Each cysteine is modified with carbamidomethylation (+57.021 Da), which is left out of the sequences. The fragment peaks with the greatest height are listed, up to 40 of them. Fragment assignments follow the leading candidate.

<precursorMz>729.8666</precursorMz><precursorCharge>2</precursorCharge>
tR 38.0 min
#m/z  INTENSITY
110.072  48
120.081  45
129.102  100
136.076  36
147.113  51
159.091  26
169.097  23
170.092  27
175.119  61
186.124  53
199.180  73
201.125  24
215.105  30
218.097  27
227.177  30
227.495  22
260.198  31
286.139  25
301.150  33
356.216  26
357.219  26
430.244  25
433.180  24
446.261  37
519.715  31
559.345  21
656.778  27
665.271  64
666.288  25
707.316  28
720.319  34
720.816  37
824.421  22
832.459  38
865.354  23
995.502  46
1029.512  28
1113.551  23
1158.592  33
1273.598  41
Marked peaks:
  147.113 y1
  446.261 y4
  559.345 y5
  832.459 y7
  1158.592 y9
  186.124 b2
  301.150 b3
  129.102 y1-H2O
  169.097 b2-NH3
  136.076 Y immonium
Call: GKDYYCILGIEK - very high
Elemental formula: C66H103N15O20S
Monoisotopic mass: 1457.7225 Da
Precursor error: -2.6 ppm
Share of listed intensity explained: 30%
Backbone bonds with an ion: 6 of 11
Protein match: DnaJ homolog subfamily B member 4 (DNAJB4, Q2KIT4)
Residues: 2-13
Species: Bos taurus
Measured neutral mass: 1457.719 Da

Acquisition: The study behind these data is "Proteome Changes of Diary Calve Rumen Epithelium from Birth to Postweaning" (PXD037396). The sample comes from Bos taurus. Sample details: strain: Holstein; material: rumen epithelium. Protein cleavage by trypsin. How were the spectra acquired? On Q Exactive HF, using HCD.